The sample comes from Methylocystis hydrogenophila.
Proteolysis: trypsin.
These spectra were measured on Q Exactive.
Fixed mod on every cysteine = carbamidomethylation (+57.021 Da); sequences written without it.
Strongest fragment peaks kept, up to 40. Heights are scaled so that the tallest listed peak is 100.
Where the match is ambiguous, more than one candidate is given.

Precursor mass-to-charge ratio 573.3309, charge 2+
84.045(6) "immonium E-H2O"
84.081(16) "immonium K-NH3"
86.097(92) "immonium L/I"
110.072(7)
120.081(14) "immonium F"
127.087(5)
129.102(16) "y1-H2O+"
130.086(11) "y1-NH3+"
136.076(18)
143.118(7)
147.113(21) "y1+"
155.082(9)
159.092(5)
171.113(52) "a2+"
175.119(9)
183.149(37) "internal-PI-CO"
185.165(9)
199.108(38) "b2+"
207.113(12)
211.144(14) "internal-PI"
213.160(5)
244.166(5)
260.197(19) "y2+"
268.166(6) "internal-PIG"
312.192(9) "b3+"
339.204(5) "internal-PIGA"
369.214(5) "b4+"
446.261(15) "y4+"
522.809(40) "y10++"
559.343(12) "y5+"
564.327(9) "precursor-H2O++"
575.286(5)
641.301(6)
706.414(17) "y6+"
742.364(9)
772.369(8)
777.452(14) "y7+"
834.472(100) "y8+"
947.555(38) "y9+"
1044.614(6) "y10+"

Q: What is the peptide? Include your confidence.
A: TPIGAFLGELK (0.99)

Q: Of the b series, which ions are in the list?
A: b2, b3 and b4.

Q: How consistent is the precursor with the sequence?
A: Computed m/z 573.3319, giving -1.7 ppm error.

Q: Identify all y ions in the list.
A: y1, y2, y4, y5, y6, y7, y8, y9 and y10.

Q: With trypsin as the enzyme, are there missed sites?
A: Missed cleavages: none.